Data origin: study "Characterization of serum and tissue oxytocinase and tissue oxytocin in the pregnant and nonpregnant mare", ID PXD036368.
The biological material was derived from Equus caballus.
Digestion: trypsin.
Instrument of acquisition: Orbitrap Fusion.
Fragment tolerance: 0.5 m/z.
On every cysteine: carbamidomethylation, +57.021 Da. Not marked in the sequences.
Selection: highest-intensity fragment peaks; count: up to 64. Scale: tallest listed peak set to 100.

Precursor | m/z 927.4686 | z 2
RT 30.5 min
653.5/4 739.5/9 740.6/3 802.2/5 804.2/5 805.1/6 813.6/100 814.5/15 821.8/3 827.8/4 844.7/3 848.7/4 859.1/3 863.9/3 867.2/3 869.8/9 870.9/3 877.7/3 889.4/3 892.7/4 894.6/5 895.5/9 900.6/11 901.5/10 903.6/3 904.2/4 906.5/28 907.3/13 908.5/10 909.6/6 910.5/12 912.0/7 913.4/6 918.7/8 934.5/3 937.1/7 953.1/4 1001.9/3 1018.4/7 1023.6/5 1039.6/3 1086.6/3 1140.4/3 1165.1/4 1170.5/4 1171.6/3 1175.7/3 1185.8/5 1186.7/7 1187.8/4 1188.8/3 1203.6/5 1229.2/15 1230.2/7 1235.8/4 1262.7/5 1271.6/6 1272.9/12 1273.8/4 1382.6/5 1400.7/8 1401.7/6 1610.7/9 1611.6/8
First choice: VEPKETFTYEWTVPK
Conf.: 0.99
Other contenders: nothing close
Modifications: none
Molecular formula: C88H128N18O26
Precursor error: -1.1 ppm
Source protein: Ceruloplasmin (CP, F6PQ46)
Position in protein: 508-522
Species: Equus caballus
Neutral mass: 1852.923 Da
Stretches of unproven order: V1-E2, P3-K4, T8-V13, P14-K15
Peak assignments: {"y13²⁺": 813.6, "p-H2O²⁺": 918.7, "y8": 1023.6, "y9": 1170.5, "y9 iso1": 1171.6, "y10": 1271.6, "y11": 1400.7, "y11 iso1": 1401.7, "b13": 1610.7, "b13 iso1": 1611.6}